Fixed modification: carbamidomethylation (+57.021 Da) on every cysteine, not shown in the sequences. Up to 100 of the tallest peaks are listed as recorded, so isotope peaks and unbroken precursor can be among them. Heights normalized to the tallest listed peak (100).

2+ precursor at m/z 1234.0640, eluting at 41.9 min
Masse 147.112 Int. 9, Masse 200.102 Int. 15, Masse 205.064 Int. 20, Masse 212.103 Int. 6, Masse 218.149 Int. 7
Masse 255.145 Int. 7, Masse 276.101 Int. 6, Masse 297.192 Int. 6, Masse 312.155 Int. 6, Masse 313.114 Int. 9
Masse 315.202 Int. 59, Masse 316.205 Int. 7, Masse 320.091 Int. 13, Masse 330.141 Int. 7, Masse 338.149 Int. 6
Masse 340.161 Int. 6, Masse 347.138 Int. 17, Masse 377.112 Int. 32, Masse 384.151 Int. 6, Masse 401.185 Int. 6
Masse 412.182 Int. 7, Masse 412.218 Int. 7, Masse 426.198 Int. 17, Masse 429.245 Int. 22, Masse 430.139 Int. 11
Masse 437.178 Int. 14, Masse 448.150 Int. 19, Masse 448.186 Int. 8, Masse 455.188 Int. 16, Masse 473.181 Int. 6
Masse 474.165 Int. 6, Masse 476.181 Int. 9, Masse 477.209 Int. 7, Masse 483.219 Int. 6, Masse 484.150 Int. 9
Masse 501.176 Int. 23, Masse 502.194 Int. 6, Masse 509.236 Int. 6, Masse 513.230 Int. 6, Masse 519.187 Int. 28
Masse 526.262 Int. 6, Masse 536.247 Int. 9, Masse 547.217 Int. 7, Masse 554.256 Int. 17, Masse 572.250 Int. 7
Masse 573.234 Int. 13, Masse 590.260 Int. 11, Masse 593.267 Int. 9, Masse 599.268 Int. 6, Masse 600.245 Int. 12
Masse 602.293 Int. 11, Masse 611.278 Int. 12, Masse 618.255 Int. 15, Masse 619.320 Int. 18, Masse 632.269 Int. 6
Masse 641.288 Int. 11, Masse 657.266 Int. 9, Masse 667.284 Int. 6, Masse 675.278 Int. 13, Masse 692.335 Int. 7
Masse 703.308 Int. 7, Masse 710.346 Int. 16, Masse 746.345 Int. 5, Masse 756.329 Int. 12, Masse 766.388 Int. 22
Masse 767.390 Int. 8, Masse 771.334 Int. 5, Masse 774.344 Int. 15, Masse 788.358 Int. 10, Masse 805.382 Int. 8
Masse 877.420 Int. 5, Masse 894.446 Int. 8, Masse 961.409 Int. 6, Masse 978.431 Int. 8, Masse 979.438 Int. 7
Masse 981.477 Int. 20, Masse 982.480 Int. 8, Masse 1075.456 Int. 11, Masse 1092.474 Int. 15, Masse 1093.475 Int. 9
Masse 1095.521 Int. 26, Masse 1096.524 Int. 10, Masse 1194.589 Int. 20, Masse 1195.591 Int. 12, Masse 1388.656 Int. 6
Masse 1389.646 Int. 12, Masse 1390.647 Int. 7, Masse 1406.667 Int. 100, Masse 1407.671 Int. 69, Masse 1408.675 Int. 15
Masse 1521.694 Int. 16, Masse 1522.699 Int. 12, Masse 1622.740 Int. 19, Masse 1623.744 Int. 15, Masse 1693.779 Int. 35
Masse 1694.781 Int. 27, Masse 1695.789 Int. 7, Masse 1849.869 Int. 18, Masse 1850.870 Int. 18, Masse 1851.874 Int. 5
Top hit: AAGM[+15.9949]GDVGVATDPDVNSQFW[+3.9949]NPAK
Match confidence: 90%
Close rivals: nothing close
Matched intensity: 78%
Bond coverage: 19 of 23
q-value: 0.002
Fragment ions: y12 at 1406.667 | y12 isotope at 1407.671 | y3 at 315.202 | y15 at 1693.779 | int(GM[+15.9949]GD) at 377.112 | b6 at 519.187 | y15 isotope at 1694.781 | y9 at 1095.521 | b6-H2O at 501.176 | y6 at 766.388 | y4 at 429.245 | int(GM[+15.9949]) at 205.064 | y10 at 1194.589 | y8 at 981.477 | y14 at 1622.740 | y5 at 619.320 | y17 at 1849.869 | y17 isotope at 1850.870 | b4 at 347.138 | b7-CH4SO at 554.256 | int(PDVN) at 426.198 | y13 at 1521.694 | b9-CH4SO at 710.346 | b6-CH4SO at 455.188 | b9 at 774.344 | b3 at 200.102 | b7 at 618.255 | y14 isotope at 1623.744 | y12 2nd isotope at 1408.675 | b8 at 675.278 | int(M[+15.9949]GD) at 320.091 | b7-H2O at 600.245 | y12-NH3 at 1389.646 | b8-CH4SO at 611.278 | y13 isotope at 1522.699 | b9-H2O at 756.329 | y10 isotope at 1195.591 | a7 at 590.260 | y5-NH3 at 602.293 | int(PDVNSQ) at 641.288 | y9 isotope at 1096.524 | b8-H2O at 657.266 | y1 at 147.112 | y6 isotope at 767.390 | y7 at 894.446 | y8 isotope at 982.480 | y15 2nd isotope at 1695.789 | y12-NH3 isotope at 1390.647 | int(NSQ) at 330.141 | int(NSQF) at 477.209 | y3 isotope at 316.205 | y2 at 218.149 | y4-NH3 at 412.218 | b5-CH4SO at 340.161 | int(PDVNS) at 513.230 | int(AGM[+15.9949]) at 276.101 | int(FW[+3.9949]) at 338.149 | y3-H2O at 297.192 | y12-H2O at 1388.656 | int(NP) at 212.103 | int(PDV) at 312.155 | y7-NH3 at 877.420 | y17 2nd isotope at 1851.874 | a9 at 746.345

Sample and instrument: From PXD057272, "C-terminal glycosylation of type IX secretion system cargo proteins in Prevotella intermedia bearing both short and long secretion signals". The sample was taken from Prevotella intermedia ATCC 25611 = DSM 20706. Sample conditions: strain: ATCC 25611; medium: brain-heart infusion and tryptic soy broth with hemin, vitamin K and cysteine; time: 24 h growth. The sample was digested using trypsin. Instrument: Orbitrap Fusion Lumos.